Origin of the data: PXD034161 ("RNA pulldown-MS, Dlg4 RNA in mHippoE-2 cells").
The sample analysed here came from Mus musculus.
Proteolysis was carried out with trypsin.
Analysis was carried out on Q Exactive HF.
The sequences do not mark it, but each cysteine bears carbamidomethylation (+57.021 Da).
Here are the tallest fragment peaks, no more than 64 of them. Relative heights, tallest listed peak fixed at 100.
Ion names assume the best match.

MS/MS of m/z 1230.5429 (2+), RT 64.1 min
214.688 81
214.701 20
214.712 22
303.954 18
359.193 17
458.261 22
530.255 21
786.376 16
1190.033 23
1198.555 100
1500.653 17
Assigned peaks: 359.193 y3, 530.255 y6, 786.376 y8, 1500.653 y13, 458.261 b4
Top hit: TKIDCDNLEQYFM[Oxidation]QQGGGPDK
Probability correct: 0.90
Modified residues: oxidation on M13; Molecular formula: C103H158N28O38S2; Theoretical neutral mass: 2459.0733 Da; Error: -0.8 ppm; Intensity explained: 26%; Protein match: ATP-dependent RNA helicase DDX1 (Ddx1, Q91VR5); Location: 515-535; Species: Mus musculus